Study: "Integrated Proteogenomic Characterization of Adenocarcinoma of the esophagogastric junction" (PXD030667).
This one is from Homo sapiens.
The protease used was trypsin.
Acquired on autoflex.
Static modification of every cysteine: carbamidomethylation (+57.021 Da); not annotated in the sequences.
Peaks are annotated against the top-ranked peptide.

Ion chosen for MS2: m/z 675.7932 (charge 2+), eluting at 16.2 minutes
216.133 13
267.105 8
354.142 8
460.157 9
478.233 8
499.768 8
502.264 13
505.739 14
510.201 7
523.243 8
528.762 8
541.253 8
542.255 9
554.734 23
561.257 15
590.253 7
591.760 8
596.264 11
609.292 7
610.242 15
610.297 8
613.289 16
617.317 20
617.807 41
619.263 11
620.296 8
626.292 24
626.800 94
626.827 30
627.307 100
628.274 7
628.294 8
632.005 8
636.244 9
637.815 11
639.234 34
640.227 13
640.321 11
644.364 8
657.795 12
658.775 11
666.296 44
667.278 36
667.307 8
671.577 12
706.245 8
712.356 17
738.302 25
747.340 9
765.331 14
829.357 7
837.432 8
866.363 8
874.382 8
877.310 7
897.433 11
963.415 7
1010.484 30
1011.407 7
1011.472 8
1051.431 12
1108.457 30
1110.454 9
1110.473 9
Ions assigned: 216.133 = y2-H3PO4, 505.739 = y10-H3PO4++, 541.253 = y5-H3PO4, 554.734 = y10++, 596.264 = b6-NH3, 610.242 = y11-H2O++, 613.289 = b6, 619.263 = y11++, 626.800 = p-H3PO4++, 627.307 = p-H3PO4++ isotope, 639.234 = y5, 640.321 = y6-H3PO4, 667.278 = p-NH3++, 712.356 = b7, 738.302 = y6, 866.363 = y7, 1010.484 = y10-H3PO4, 1051.431 = y9, 1108.457 = y10
What it could be: {"LEGGQQVGMHS[Phospho]K": "99%"}
Monoisotopic mass: 1349.5799 Da
Precursor mass error: -6.0 ppm
Bond coverage: 6 of 11
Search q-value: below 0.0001
Protein: Serine/threonine-protein kinase Nek9 (NEK9, Q8TD19)
Protein positions: 934-945
Protein's organism: Homo sapiens